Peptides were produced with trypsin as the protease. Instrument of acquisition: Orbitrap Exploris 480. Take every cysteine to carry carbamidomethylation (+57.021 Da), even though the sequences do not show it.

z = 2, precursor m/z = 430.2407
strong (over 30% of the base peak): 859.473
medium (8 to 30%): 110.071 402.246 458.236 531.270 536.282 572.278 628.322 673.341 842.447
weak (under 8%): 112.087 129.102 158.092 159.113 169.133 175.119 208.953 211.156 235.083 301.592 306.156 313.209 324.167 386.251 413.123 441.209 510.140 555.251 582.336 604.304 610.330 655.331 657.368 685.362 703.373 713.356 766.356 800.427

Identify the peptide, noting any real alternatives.
- RVSDNIR (firm)

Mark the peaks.
175.119 = y1, 402.246 = y3, 604.304 = y5, 703.373 = y6, 458.236 = b4, 572.278 = b5, 685.362 = b6, 158.092 = y1-NH3, 441.209 = b4-NH3, 555.251 = b5-NH3, 657.368 = a6, 859.473 = p, 112.087 = imm(R-NH3)

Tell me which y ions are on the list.
y1, y3, y5 and y6.